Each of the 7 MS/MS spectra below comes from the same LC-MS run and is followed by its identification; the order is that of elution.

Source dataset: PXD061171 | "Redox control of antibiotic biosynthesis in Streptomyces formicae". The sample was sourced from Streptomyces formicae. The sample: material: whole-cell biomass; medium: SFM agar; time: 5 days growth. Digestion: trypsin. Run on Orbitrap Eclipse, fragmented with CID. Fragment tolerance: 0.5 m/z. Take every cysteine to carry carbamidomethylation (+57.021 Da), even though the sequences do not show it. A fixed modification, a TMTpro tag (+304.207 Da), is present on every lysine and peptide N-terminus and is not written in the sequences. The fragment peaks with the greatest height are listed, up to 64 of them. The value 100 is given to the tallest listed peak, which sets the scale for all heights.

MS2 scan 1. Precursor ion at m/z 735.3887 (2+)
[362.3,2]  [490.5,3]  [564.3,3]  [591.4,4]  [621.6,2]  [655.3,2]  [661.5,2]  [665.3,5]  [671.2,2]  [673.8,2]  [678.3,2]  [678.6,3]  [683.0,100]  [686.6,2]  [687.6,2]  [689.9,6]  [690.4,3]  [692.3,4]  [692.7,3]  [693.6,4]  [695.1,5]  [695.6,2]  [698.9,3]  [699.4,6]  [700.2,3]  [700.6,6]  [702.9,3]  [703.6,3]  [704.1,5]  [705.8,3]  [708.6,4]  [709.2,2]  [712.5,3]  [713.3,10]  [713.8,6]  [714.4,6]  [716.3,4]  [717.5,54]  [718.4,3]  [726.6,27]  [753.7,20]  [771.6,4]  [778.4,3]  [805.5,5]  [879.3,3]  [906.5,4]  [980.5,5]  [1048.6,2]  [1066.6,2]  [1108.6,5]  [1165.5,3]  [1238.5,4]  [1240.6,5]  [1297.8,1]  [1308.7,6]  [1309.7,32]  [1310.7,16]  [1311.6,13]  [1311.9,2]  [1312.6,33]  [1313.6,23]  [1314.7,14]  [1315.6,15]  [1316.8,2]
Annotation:
m/z 564.3: y(5)
m/z 665.3: y(6)
m/z 778.4: y(7)
m/z 879.3: y(8)
m/z 980.5: y(9)
m/z 1108.6: y(10)
m/z 362.3: b(1)
m/z 490.5: b(2)
m/z 591.4: b(3)
m/z 692.3: b(4)
m/z 805.5: b(5)
m/z 906.5: b(6)
m/z 1066.6: b(7)
m/z 1048.6: b(7)-H2O
m/z 726.6: precursor-H2O 2+
Best hit: GQTTLTCTAGR
Estimated probability: 0.90
Species: Streptomyces formicae | Observed mass: 1468.763 Da

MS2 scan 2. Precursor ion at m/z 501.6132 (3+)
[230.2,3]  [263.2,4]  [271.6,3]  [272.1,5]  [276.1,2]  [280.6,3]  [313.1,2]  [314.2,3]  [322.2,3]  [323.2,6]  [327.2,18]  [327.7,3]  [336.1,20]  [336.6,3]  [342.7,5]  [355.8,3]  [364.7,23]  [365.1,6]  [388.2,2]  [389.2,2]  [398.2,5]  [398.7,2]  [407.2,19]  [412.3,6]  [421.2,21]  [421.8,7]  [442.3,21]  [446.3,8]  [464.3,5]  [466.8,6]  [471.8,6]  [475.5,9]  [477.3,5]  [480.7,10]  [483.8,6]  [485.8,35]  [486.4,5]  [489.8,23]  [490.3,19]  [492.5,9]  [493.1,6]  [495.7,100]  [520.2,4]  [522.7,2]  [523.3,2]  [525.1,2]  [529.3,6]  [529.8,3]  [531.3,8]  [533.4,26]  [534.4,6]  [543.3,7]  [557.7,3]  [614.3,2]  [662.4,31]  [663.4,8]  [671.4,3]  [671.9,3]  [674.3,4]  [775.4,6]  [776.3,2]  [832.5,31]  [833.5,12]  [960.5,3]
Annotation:
m/z 276.1: y(2)
m/z 446.3: y(4)
m/z 533.4: y(5)
m/z 662.4: y(6)
m/z 775.4: y(7)
m/z 388.2: y(7) 2+
m/z 832.5: y(8)
m/z 960.5: y(9)
m/z 480.7: y(9) 2+
m/z 531.3: y(10) 2+
m/z 442.3: b(1)
m/z 543.3: b(2)
m/z 671.4: b(3)
m/z 336.1: b(3) 2+
m/z 364.7: b(4) 2+
m/z 421.2: b(5) 2+
m/z 485.8: b(6) 2+
m/z 529.3: b(7) 2+
m/z 614.3: b(9) 2+
m/z 327.2: b(3)-H2O 2+
m/z 495.7: precursor-H2O 3+
m/z 534.4: y(5) isotope
m/z 663.4: y(6) isotope
m/z 776.3: y(7) isotope
m/z 833.5: y(8) isotope
Best hit: HTQGLESGITR
Estimated probability: 0.99
Observed mass: 1501.818 Da

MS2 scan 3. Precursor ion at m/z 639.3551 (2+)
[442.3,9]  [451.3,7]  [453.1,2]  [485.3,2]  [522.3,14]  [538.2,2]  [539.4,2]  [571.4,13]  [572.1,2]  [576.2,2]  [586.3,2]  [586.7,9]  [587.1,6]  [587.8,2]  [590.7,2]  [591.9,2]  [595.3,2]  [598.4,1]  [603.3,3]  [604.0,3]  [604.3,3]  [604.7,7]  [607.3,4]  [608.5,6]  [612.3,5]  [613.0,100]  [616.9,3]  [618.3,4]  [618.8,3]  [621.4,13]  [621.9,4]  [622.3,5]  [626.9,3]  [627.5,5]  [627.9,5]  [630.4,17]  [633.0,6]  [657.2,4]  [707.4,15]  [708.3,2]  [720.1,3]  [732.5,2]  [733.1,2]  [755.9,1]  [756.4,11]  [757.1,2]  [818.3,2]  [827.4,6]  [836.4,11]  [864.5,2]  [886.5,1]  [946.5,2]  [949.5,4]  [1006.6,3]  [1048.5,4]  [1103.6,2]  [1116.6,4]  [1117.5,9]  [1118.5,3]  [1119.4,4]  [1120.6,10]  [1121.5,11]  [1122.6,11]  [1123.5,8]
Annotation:
m/z 442.3: y(4)
m/z 571.4: y(5)
m/z 707.4: b(4)
m/z 836.4: b(5)
m/z 949.5: b(6)
m/z 1006.6: b(7)
m/z 1103.6: b(8)
m/z 756.4: y(7)-NH3
m/z 818.3: b(5)-H2O
m/z 630.4: precursor-H2O 2+
m/z 708.3: b(4) isotope
Best hit: SLSDELGPR
Estimated probability: 0.99
Species: Streptomyces formicae | Observed mass: 1276.696 Da

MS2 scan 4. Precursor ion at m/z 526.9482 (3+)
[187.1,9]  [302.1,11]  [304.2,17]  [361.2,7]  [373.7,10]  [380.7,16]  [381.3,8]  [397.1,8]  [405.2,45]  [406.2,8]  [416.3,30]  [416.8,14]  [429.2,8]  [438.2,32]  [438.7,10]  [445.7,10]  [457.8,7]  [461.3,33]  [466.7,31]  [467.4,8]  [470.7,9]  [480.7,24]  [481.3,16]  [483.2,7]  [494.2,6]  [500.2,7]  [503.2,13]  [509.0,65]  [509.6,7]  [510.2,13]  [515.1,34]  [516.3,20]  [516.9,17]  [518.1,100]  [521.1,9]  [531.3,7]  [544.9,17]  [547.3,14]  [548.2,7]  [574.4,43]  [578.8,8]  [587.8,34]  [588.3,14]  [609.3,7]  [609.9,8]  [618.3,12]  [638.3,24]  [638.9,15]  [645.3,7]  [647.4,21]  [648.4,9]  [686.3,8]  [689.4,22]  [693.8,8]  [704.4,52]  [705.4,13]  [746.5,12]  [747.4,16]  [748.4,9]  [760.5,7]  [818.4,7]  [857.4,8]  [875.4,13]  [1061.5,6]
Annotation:
m/z 304.2: y(2)
m/z 405.2: y(3)
m/z 518.1: y(4)
m/z 647.4: y(5)
m/z 704.4: y(6)
m/z 445.7: y(8) 2+
m/z 503.2: y(9) 2+
m/z 609.3: y(11) 2+
m/z 461.3: b(2)
m/z 574.4: b(3)
m/z 689.4: b(4)
m/z 746.5: b(5)
m/z 875.4: b(6)
m/z 438.2: b(6) 2+
m/z 466.7: b(7) 2+
m/z 1061.5: b(8)
m/z 531.3: b(8) 2+
m/z 587.8: b(9) 2+
m/z 638.3: b(10) 2+
m/z 500.2: y(4)-H2O
m/z 686.3: y(6)-H2O
m/z 429.2: b(6)-H2O 2+
m/z 457.8: b(7)-H2O 2+
m/z 578.8: b(9)-H2O 2+
m/z 693.8: b(11)-H2O 2+
m/z 521.1: precursor-H2O 3+
m/z 406.2: y(3) isotope
m/z 648.4: y(5) isotope
m/z 705.4: y(6) isotope
Best hit: GVIDGEGELTER
Estimated probability: 0.99
Species: Streptomyces formicae | Observed mass: 1577.823 Da

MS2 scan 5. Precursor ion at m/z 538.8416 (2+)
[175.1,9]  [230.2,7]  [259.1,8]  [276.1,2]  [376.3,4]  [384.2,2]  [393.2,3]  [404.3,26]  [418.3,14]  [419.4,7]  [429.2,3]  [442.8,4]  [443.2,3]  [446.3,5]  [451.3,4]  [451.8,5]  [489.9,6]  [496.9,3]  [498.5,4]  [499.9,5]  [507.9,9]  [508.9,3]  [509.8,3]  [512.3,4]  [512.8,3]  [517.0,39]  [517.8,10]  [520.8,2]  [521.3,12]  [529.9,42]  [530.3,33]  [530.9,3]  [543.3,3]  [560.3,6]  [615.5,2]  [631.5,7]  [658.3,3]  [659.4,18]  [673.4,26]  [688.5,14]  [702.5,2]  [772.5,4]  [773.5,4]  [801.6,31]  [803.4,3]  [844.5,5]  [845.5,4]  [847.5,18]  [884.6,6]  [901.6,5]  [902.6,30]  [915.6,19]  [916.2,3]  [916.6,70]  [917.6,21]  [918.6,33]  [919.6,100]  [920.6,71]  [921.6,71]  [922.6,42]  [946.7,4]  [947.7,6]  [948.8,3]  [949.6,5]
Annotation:
m/z 175.1: y(1)
m/z 276.1: y(2)
m/z 446.3: y(4)
m/z 560.3: y(5)
m/z 673.4: y(6)
m/z 404.3: b(1)
m/z 631.5: b(3)
m/z 688.5: b(4)
m/z 801.6: b(5)
m/z 902.6: b(6)
m/z 259.1: y(2)-NH3
m/z 543.3: y(5)-NH3
m/z 884.6: b(6)-H2O
m/z 376.3: a(1)
m/z 773.5: a(5)
m/z 529.9: precursor-H2O 2+
Best hit: VINGLTR
Estimated probability: 0.99
Species: Streptomyces formicae | Observed mass: 1075.669 Da

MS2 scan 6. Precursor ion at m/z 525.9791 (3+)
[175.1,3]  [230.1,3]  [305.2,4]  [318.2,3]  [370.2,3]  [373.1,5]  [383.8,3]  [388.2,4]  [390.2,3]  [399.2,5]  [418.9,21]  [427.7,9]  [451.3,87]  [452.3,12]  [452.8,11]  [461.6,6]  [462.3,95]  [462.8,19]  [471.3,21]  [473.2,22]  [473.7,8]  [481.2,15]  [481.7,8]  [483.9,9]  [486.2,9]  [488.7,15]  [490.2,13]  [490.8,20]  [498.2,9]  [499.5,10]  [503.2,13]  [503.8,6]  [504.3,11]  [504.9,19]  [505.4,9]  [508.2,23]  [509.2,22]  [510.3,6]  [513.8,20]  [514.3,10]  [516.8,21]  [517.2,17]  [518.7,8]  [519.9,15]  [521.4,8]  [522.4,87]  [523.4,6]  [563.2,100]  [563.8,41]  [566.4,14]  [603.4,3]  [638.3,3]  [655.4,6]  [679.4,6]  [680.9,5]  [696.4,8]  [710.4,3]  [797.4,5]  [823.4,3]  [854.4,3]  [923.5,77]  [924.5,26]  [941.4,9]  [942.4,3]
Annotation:
m/z 451.3: y(1)
m/z 522.4: y(2)
m/z 490.2: y(7) 2+
m/z 696.4: b(3)
m/z 797.4: b(4)
m/z 399.2: b(4) 2+
m/z 854.4: b(5)
m/z 427.7: b(5) 2+
m/z 941.4: b(6)
m/z 471.3: b(6) 2+
m/z 563.2: b(8) 2+
m/z 418.9: b(5)-H2O 2+
m/z 923.5: b(6)-H2O
m/z 462.3: b(6)-H2O 2+
m/z 452.3: y(1) isotope
m/z 523.4: y(2) isotope
m/z 924.5: b(6)-H2O isotope
m/z 942.4: b(6) isotope
Best hit: EYVTGSIAK
Estimated probability: 0.99
Species: Streptomyces formicae | Observed mass: 1574.915 Da

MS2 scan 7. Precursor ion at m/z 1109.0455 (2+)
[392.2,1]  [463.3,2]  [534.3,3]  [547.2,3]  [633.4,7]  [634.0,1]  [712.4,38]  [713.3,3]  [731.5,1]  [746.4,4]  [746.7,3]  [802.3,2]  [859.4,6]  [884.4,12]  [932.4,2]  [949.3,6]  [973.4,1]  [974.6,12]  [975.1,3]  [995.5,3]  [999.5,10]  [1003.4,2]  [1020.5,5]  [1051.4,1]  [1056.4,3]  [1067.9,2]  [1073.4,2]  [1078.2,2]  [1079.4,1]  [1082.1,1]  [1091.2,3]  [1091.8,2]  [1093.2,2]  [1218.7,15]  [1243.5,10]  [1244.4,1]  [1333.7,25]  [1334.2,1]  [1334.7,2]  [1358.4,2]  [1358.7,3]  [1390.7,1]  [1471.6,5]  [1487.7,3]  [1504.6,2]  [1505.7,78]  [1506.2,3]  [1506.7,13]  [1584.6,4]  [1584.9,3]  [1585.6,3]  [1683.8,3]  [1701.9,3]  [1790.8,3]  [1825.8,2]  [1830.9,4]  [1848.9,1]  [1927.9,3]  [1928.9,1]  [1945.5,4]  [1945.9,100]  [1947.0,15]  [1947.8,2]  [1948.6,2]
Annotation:
m/z 712.4: y(6)
m/z 884.4: y(8)
m/z 999.5: y(9)
m/z 1243.5: y(11)
m/z 1358.7: y(12)
m/z 1471.6: y(13)
m/z 392.2: b(1)
m/z 463.3: b(2)
m/z 534.3: b(3)
m/z 633.4: b(4)
m/z 746.4: b(5)
m/z 859.4: b(6)
m/z 974.6: b(7)
m/z 1218.7: b(9)
m/z 1333.7: b(10)
m/z 1390.7: b(11)
m/z 1505.7: b(12)
m/z 1701.9: b(14)
m/z 1830.9: b(15)
m/z 1945.9: b(16)
m/z 1487.7: b(12)-H2O
m/z 1927.9: b(16)-H2O
m/z 713.3: y(6) isotope
m/z 1244.4: y(11) isotope
m/z 1928.9: b(16)-H2O isotope
m/z 1947.0: b(16) isotope
Best hit: SAAVLLDEDDGDPVEDPR
Estimated probability: 0.99
Species: Streptomyces formicae | Observed mass: 2216.076 Da